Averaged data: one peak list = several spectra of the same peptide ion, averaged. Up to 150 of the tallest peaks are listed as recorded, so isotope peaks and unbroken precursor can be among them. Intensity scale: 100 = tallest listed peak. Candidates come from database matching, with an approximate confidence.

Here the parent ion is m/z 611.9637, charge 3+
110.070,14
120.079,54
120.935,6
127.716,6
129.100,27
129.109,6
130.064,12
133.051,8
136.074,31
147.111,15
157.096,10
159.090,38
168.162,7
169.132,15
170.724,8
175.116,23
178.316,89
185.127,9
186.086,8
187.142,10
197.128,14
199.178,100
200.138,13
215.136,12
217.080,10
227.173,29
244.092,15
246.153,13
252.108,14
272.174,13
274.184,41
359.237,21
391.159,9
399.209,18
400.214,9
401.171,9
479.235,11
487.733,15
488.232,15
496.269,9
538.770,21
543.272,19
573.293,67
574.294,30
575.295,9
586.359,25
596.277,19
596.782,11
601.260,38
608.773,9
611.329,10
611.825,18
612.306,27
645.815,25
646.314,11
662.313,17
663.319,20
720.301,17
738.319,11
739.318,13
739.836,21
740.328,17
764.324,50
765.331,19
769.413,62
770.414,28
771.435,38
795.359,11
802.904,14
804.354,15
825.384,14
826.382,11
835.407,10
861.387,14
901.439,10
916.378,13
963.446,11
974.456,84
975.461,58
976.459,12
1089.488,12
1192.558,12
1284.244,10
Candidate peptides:
1) IIEFNQN[Deamidated]PLYSDHSR, probability 65%
2) IIEFN[Deamidated]QNPLYSDHSR, probability 35%
Organism: Escherichia coli
Fragment annotation (best match): 110.070: imm. H, 120.079: imm. F, 129.109: imm. R, 136.074: imm. Y, 175.116: y1, 199.178: a2, 227.173: b2, 391.159: int. EFN, 399.209: y3, 400.214: y3 13C, 487.733: y8^2, 488.232: y8^2 13C, 601.260: y5, 739.836: y12^2, 740.328: y12^2 13C, 764.324: y6, 765.331: y6 13C, 795.359: y13-H2O^2, 804.354: y13^2, 974.456: y8, 975.461: y8 13C, 976.459: y8 13C2, 1089.488: y9

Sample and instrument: The sample material stems from Escherichia coli. Peptide fragmentation: HCD.